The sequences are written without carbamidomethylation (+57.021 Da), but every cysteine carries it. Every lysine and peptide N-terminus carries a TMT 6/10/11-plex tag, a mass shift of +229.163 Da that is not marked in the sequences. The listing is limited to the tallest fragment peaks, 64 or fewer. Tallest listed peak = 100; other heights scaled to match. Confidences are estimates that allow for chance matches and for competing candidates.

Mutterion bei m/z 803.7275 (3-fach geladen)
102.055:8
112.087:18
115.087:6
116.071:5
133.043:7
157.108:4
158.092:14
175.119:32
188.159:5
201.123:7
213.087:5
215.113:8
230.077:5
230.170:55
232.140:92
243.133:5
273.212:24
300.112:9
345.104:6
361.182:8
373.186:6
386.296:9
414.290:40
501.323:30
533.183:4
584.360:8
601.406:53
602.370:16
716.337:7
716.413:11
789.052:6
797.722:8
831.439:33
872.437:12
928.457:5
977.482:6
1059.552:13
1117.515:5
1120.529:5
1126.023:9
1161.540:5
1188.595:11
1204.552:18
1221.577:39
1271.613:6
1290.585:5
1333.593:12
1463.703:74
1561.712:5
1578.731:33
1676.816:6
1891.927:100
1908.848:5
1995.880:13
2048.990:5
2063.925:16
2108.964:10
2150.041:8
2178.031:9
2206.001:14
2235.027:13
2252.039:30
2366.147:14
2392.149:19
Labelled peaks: 175.119 is y1 +R | 232.140 is y2 +G | 361.182 is y3 +E | 1120.529 is y9 | 1221.577 is y10 +T | 1463.703 is y12 +IE | 1578.731 is y13 +D | 1908.848 is y16 +TND | 1995.880 is y17 +S | 2108.964 is y18 +L | 414.290 is b2 +AL | 501.323 is b3 +S | 602.370 is b4 +T | 716.413 is b5 +N | 831.439 is b6 +D | 1059.552 is b8 +DI | 1188.595 is b9 +E | 1676.816 is b13 | 2048.990 is b16 +PFQ | 2178.031 is b17 +E | 157.108 is y1-H2O | 158.092 is y1-NH3 | 215.113 is y2-NH3 | 716.337 is y6-NH3 | 872.437 is y7-NH3 | 1204.552 is y10-NH3 | 1333.593 is y11-NH3 | 1561.712 is y13-NH3 | 584.360 is b4-H2O | 928.457 is b7-H2O | 273.212 is a1 | 386.296 is a2 | 2150.041 is a17 | 797.722 is precursor-H2O+++ | 201.123 is int. LS | 230.077 is int. ND | 243.133 is int. IE | 345.104 is int. NDD | 373.186 is int. PFQ | 102.055 is immonium E | 112.087 is immonium R-NH3 | 133.043 is immonium C(cam) | 230.170 is whole tag
Sequence: ALSTNDDIETACRPFQEGR (secure, 99%)
Monoisotopic mass: 2408.1593 Da
Intensity explained: 69%
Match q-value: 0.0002
Order taken from the database: A11-R13, P14-Q16

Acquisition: Species sampled: Staphylococcus aureus. Conditions of this sample: tmt mix: ticagrelor doses and temperatures (2D thermal proteome profiling). Cleavage enzyme: trypsin. The peptides were measured on Q Exactive.